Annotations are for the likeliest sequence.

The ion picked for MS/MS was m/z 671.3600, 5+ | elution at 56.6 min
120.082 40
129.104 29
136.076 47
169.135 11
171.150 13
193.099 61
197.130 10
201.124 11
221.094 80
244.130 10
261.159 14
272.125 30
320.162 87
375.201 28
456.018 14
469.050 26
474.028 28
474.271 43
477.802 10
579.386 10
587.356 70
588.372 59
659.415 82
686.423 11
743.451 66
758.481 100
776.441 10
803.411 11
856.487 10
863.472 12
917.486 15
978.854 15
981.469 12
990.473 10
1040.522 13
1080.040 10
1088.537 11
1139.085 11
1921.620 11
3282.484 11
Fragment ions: 758.481 -> y7, 320.162 -> b3, 659.415 -> y6, 221.094 -> b2, 193.099 -> a2, 588.372 -> y5, 136.076 -> immonium Y, 129.104 -> y1-H2O, 201.124 -> int. SL, 169.135 -> int. PV-CO, 197.130 -> int. PV, 244.130 -> int. KD, 477.802 -> y9 2+
Sequence: GYVVGQALQLHADVENQSGKDTSPVVASLLQK selected as M+1
Est. probability: 55%
Observed mass: 3351.764 Da (M+1 peak)

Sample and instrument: The biological material was derived from Homo sapiens. Digest: trypsin. Frag. method: HCD.